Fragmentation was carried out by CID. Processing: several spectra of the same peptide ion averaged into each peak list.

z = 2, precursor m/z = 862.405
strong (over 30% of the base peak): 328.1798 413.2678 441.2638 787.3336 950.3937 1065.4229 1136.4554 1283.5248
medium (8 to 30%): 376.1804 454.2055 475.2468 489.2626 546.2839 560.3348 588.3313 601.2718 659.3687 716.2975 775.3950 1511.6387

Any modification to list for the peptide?
Yes. On the peptide: carbamidomethylation on C12.

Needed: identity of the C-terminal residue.
Lysine [K].

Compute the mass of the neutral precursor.
Applying (m/z − 1.00728) × 2 yields 1722.795 Da.

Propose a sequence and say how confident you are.
1. IVDIFADYADFC[Carbamidomethyl]FK (very high, 99%)

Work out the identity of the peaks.
328.1798 b3, 376.1804 int DIF, 413.2678 a4, 441.2638 b4, 454.2055 y3, 475.2468 int VDIF, 560.3348 a5, 588.3313 b5, 601.2718 y4, 659.3687 b6, 716.2975 y5, 787.3336 y6, 950.3937 y7, 1065.4229 y8, 1136.4554 y9, 1283.5248 y10, 1511.6387 y12